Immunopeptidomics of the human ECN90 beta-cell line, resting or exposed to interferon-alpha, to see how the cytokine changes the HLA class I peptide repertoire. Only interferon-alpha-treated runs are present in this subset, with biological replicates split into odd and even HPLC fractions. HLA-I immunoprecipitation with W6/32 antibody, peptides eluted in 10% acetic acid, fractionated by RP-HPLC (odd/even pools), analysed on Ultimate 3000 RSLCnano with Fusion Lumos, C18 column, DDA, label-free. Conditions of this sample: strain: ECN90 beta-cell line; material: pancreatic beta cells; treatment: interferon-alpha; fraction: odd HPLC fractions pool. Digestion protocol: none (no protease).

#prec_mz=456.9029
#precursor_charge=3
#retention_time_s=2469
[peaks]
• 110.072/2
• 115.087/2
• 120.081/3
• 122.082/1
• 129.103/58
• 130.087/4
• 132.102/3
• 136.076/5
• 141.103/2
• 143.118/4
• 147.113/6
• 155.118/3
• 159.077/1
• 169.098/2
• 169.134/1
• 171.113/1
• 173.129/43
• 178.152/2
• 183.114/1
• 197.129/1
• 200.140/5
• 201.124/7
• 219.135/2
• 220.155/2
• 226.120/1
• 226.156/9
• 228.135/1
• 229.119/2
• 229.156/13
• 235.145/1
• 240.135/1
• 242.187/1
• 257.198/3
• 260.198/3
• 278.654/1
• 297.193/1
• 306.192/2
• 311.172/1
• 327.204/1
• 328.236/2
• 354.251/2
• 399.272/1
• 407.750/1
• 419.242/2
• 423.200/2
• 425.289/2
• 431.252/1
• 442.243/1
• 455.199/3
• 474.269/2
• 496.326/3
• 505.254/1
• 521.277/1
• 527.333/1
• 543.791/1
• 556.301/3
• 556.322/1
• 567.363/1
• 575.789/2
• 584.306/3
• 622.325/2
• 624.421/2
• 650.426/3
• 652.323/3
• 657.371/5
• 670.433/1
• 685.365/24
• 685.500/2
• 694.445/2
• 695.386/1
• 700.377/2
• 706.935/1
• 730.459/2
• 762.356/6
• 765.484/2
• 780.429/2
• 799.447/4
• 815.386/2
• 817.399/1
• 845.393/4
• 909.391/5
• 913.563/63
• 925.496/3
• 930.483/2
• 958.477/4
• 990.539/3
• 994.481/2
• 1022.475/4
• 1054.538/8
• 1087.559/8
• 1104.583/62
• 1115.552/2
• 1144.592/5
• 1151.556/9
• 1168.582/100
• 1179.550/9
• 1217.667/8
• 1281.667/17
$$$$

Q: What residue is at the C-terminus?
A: Lysine, written K.

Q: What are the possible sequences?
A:
* SLNERFTNM[Oxidation]LK (0.99)

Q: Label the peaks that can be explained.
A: 1168.582 y9; 1104.583 y9-64; 129.103 y1-18; 173.129 a2; 1281.667 y10; 1151.556 y9-17; 1054.538 y8; 1217.667 y10-64; 201.124 b2; 147.113 y1; 130.087 y1-17; 120.081 immonium F; 990.539 y8-64; 925.496 y7; 260.198 y2; 575.789 y9-18^2; 622.325 y5; 242.187 y2-18; 183.114 b2-18; 521.277 y4

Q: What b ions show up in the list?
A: b2.

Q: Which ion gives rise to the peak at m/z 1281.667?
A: What appears at m/z 1281.667 is y10, namely the last 10 residues (LNERFTNMLK), charge 1+.

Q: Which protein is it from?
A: Chromatin target of PRMT1 protein (CHTOP, Q9Y3Y2), residues 18 to 28.